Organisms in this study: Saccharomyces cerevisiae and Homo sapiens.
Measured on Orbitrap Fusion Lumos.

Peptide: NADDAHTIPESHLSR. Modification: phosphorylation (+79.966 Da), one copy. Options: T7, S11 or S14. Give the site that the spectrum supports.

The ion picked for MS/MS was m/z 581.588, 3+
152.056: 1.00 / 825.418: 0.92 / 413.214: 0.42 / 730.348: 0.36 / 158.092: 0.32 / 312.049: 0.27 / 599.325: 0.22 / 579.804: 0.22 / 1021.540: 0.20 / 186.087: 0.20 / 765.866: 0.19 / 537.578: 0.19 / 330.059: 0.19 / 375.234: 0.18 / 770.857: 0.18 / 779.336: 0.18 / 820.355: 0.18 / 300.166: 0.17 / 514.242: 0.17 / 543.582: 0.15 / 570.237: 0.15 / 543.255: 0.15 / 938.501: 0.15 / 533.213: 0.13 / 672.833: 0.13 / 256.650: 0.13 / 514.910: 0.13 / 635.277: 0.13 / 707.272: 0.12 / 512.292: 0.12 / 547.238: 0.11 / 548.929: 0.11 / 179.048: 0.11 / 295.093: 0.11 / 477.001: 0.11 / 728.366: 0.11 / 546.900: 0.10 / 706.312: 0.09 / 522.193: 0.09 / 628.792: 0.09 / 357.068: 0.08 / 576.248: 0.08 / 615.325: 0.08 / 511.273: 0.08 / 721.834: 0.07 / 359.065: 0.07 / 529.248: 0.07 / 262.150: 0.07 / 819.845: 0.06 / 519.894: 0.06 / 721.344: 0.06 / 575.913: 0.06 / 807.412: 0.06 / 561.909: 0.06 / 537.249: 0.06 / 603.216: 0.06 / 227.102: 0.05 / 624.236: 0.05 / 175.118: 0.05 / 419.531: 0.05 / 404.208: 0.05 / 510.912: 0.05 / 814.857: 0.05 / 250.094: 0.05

Site assignment: T7 (NADDAHT[+79.9663]IPESHLSR). Judged by y7++ at 413.214, y5+ at 599.325 and y7+ at 825.418, the fit is to T7 and not to S11. Ion(s) y7++ at 413.214, y5+ at 599.325 and y7+ at 825.418: match for T7, no match for S14.

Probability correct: 99%
Marked peaks: a2+ 158.092, y1+ 175.118, b2+ 186.087, PE internal 227.102, y4++ 256.650, y2+ 262.150, y5++ 300.166, y3+ 375.234, y7-H2O++ 404.208, y7++ 413.214, y9-H3PO4++ 511.273, y4+ 512.292, y13+++ 519.894, precursor-H3PO4+++ 548.929, precursor-NH3+++ 575.913, precursor-NH3+++ M+1 576.248, y10-H3PO4++ 579.804, y5+ 599.325, y11-H3PO4++ 615.325, b6+ 624.236, y10++ 628.792, y12-H3PO4++ 672.833, b7-H3PO4+ 707.272, y6+ 728.366, y13-H3PO4++ 730.348, y14-H3PO4++ 765.866, y13++ 779.336, y7-H2O+ 807.412, y14++ 814.857, b8-H3PO4+ 820.355, y7+ 825.418, y8+ 938.501, y9-H3PO4+ 1021.540